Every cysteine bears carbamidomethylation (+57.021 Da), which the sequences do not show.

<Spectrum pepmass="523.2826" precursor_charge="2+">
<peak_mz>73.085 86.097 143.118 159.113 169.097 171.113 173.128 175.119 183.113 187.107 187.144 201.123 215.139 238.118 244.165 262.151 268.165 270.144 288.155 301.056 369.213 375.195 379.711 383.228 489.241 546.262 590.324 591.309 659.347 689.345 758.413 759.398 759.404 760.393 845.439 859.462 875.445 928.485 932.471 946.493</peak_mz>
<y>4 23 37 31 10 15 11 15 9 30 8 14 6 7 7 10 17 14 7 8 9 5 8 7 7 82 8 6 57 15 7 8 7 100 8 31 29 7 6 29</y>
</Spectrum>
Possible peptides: {"VSVTLGNAER": "90%"}
Molecular formula: C43H76N14O16
Calculated mass: 1044.5564 Da
Explained intensity: 80%
Cleavages seen: 8 of 9
Taxon: Nitrososphaera viennensis
Residues the ladder does not order: A8-E9
What each peak is:
y1: 175.119
y3: 375.195
y4: 489.241
y5: 546.262
y6: 659.347
y7: 760.393
y8: 859.462
y9: 946.493
b2: 187.107
y9-H2O: 928.485
b2-H2O: 169.097
b3-H2O: 268.165
b4-H2O: 369.213
a2: 159.113
internal-LG-CO: 143.118
internal-LG: 171.113
internal-VT-CO: 173.128
internal-VT-H2O: 183.113
internal-TL-CO: 187.144
internal-VT: 201.123
internal-TL: 215.139
internal-SVT-H2O: 270.144
internal-SVT: 288.155
immonium L/I: 86.097

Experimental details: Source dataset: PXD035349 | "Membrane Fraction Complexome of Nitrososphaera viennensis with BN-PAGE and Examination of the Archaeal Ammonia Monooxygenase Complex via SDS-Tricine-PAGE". Organism of origin: Nitrososphaera viennensis EN76. Sample conditions: strain: EN76; material: membrane fraction; medium: freshwater medium with ammonium chloride and pyruvate; setting: continuous bioreactor culture; extract: n-dodecyl-beta-D-maltoside solubilised membrane proteins, gel bands. Digestion enzyme: trypsin. The measurements were made on Q Exactive HF. Charge deconvolution was applied to those fragments whose charge was readable.